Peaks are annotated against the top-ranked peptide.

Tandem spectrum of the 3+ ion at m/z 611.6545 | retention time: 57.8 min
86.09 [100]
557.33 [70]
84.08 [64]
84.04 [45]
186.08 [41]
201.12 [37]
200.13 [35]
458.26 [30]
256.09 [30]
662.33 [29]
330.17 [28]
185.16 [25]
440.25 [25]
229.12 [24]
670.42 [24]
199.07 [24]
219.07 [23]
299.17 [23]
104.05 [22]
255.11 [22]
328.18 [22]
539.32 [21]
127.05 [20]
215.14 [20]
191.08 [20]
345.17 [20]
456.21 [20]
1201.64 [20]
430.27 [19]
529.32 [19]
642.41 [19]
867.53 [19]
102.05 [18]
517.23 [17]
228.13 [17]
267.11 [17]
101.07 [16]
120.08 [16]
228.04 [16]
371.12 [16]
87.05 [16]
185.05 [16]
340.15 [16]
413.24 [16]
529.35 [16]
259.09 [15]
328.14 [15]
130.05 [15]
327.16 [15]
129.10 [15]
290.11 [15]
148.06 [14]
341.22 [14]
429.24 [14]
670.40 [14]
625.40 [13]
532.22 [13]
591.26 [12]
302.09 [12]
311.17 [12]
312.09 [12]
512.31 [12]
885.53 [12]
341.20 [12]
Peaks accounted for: 148.06 -> y1 +E, 345.17 -> b3 +KTD, 458.26 -> b4 +I, 557.33 -> b5 +V, 670.42 -> b6 +I, 885.53 -> b8 +QS, 1201.64 -> b11 +MAN, 130.05 -> y1-H2O, 302.09 -> y3-NH3, 327.16 -> b3-H2O, 328.14 -> b3-NH3, 440.25 -> b4-H2O, 539.32 -> b5-H2O, 867.53 -> b8-H2O, 430.27 -> a4, 642.41 -> a6, 299.17 -> int ANI, 330.17 -> int TDI, 341.22 -> int VIQ, 84.04 -> imm(E-H2O), 84.08 -> imm(K-NH3), 104.05 -> imm(M)
Ranking: {"KTDIVIQSMANILSGNE": "90%"}
Modifications: none; Formula: C77H133N21O28S; Share of listed intensity explained: 38%; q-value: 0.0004; Order taken from the database: K1-D3, Q7-S8, M9-N11, I12-N16

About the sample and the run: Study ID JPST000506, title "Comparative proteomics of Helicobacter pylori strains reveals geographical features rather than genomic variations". Sample conditions: organism: Helicobacter pylori. Digested with trypsin.